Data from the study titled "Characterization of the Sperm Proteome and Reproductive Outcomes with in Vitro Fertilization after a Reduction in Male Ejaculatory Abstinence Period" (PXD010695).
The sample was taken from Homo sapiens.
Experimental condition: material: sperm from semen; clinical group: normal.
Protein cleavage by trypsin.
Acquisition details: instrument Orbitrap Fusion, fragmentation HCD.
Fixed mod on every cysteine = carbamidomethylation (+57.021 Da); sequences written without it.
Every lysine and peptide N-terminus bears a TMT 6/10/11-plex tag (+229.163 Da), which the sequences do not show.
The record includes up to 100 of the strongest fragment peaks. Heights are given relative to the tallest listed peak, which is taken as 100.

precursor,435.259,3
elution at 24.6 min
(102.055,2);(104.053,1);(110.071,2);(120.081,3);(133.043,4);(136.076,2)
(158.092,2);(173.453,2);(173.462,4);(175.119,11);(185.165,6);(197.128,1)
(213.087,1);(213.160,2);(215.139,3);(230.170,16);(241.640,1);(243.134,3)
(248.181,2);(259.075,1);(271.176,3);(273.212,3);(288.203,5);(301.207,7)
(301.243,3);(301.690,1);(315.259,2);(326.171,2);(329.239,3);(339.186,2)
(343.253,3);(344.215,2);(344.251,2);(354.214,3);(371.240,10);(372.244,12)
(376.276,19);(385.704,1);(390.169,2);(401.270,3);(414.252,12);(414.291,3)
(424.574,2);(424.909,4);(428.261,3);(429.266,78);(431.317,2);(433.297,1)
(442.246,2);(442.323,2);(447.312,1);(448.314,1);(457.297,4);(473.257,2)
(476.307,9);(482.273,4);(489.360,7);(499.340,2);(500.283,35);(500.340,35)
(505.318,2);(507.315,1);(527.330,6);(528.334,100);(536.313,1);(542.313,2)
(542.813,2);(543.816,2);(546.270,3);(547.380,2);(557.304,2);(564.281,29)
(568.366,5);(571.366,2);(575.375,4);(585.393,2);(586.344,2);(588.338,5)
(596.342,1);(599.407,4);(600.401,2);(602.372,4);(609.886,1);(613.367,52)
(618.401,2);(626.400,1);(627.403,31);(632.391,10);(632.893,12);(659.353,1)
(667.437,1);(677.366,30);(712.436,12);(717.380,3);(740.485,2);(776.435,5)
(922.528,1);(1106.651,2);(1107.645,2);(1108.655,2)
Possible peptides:
#1 AAGVVLEM(ox)IR (confidence 99%)
Chemical formula: C54[13C]4H103N14[15N]O16S; Intensity explained: 71%; Cleavages seen: 8 of 9; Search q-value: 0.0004; Protein's organism: Homo sapiens; Measured neutral mass: 1302.755 Da
Marked peaks: y1+ +R = 175.119; y2+ +I = 288.203; y4+ +EM(ox) = 564.281; y5+ +L = 677.366; y5++ = 339.186; y6+ +V = 776.435; b1+ +A = 301.207; b2+ +A = 372.244; b3+ +G = 429.266; b4+ +V = 528.334; b5+ +V = 627.403; b6+ +L = 740.485; y1-NH3+ = 158.092; y2-NH3+ = 271.176; y3-CH4SO+ = 371.240; y4-CH4SO+ = 500.283; y4-H2O+ = 546.270; y5-CH4SO+ = 613.367; y5-H2O+ = 659.353; y6-CH4SO+ = 712.436; a1+ = 273.212; a2+ = 344.251; a3+ = 401.270; a4+ = 500.340; a5+ = 599.407; internal-VL-CO = 185.165; internal-VL = 213.160; internal-LE-CO = 215.139; internal-LE = 243.134; internal-LEM(ox) = 390.169; Imm-E = 102.055; Imm-M = 104.053; cleaved tag = 230.170